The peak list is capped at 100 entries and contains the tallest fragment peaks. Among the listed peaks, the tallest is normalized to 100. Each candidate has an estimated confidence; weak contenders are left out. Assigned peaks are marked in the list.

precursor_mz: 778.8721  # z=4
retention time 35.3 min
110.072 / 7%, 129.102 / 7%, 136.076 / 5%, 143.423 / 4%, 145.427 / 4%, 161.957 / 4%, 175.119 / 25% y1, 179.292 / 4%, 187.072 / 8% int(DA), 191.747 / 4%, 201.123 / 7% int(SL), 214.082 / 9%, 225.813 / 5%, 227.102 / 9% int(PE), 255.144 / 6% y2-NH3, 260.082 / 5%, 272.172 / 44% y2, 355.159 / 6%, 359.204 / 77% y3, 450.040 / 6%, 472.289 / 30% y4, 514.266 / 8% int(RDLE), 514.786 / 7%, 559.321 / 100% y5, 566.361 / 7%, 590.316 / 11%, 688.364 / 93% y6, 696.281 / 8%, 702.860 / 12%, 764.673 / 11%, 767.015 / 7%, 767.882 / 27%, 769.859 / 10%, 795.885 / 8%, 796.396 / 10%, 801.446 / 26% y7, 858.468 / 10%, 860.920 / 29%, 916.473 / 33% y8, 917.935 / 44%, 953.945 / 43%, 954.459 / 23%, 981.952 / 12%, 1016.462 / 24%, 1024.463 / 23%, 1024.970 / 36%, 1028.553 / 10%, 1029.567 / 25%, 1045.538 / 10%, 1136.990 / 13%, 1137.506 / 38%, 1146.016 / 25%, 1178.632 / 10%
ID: AEEEKRPLAPEEEEDAGC[Carbamidomethyl]RDLESLSPR
Estimated probability: 90%
Formula: C127H206N38O51S; Calculated mass: 3111.4415 Da; Matched intensity: 45%; Source protein: Protein FAM131B (FAM131B, Q86XD5); Protein's organism: Homo sapiens; Precursor neutral mass: 3111.459 Da; Stretches of unproven order: A1-R19

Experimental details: Sample source (organism): Homo sapiens. Fragmentation by HCD.